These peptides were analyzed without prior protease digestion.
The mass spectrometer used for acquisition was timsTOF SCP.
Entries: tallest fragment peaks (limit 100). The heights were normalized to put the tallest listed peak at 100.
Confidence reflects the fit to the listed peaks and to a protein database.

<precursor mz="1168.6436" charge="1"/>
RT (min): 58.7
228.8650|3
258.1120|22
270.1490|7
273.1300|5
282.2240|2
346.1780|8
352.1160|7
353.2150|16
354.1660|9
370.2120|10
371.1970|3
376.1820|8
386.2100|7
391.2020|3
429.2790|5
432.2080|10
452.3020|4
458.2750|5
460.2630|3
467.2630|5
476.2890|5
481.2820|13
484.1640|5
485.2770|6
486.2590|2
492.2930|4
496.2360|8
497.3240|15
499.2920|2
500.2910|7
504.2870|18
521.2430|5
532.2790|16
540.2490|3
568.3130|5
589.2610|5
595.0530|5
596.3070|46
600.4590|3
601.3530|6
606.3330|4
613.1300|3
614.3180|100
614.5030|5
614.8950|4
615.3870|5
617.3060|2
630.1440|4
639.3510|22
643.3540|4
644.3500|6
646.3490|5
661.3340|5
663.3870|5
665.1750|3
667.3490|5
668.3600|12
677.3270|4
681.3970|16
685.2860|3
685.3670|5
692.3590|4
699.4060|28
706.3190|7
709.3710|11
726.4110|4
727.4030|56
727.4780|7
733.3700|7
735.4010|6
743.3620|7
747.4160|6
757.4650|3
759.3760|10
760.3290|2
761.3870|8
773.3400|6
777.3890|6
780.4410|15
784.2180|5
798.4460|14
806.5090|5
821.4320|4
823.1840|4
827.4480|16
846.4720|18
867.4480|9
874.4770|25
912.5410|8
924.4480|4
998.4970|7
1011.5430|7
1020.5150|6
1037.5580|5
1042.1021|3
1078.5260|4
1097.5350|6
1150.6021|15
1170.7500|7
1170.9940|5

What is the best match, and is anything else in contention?
1. EQIKDIFYI: 99%

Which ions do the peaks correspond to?
258.11 [b2], 371.20 [b3], 481.28 [b4-H2O], 485.28 [QIKD internal], 499.29 [b4], 504.29 [KDIF internal], 596.31 [b5-H2O], 614.32 [b5], 699.41 [a6], 727.40 [b6], 780.44 [y6-H2O], 798.45 [y6], 846.47 [a7], 874.48 [b7], 1020.52 [b8-NH3], 1037.56 [b8]

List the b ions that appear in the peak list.
b2, b3, b4, b5, b6, b7 and b8.

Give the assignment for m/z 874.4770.
Ion b7 is the peak at m/z 874.4770: the first 7 residues (EQIKDIF), charge 1+.

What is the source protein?
Phosphorylated adapter RNA export protein (PHAX, Q9H814), residues 302 to 310.